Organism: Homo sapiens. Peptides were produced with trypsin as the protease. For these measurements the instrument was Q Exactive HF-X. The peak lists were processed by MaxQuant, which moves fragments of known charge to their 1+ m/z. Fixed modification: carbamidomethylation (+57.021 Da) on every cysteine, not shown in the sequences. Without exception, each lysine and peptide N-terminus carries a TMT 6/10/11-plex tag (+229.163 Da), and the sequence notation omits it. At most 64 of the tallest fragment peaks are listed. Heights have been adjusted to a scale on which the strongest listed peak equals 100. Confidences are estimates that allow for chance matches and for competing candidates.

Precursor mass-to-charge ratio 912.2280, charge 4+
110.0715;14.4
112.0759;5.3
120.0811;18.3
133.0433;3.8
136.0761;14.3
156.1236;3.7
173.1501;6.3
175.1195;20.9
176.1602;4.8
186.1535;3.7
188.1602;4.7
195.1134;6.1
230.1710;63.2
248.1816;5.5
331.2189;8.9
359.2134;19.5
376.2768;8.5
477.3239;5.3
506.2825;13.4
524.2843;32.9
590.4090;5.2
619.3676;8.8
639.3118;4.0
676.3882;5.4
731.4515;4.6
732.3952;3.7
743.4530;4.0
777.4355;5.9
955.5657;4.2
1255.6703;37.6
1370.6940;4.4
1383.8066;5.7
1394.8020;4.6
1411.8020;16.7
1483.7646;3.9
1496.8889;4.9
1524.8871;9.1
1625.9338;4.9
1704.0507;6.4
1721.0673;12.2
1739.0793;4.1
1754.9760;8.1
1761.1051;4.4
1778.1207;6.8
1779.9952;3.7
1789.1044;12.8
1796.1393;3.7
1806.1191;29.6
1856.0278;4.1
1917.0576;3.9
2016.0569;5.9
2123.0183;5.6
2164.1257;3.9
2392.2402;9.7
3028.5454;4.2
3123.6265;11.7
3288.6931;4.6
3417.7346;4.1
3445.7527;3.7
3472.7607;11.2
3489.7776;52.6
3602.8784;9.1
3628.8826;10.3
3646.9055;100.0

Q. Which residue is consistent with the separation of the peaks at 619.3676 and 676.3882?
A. The peaks are 57.0206 apart, matching glycine (G) with residue mass 57.0215.

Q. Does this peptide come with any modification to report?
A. None.

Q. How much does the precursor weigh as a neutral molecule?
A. 3644.883 Da, found by subtracting 1.00728 from the m/z and multiplying the difference by 4.

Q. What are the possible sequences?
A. EFLGTYNKLTETCFLDCVKDFTTR
Posterior probability: 0.99

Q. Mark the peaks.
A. 230.1710 whole tag, 1255.6703 y8, 524.2843 y4, 175.1195 y1, 359.2134 b1, 120.0811 imm F, 1411.8020 b8, 136.0761 imm Y, 506.2825 b2, 1524.8871 b9, 331.2189 a1, 619.3676 b3, 1754.9760 b11, 777.4355 b5, 2016.0569 b13, 1383.8066 a8, 676.3882 b4, 1496.8889 a9, 1625.9338 b10, 1370.6940 y9, 1856.0278 b12, 639.3118 y5, 133.0433 imm C(cam), 732.3952 internal-DCVK

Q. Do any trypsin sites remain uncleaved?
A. 2 missed, following K8 and K19.

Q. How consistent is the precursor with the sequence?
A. Theoretical m/z = 912.2280, thus error = 0.0 ppm.

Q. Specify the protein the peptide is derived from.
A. Mitochondrial import inner membrane translocase subunit Tim9 (TIMM9, Q9Y5J7), residues 16 to 39.

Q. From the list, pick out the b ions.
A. b1, b2, b3, b4, b5, b8, b9, b10, b11, b12 and b13.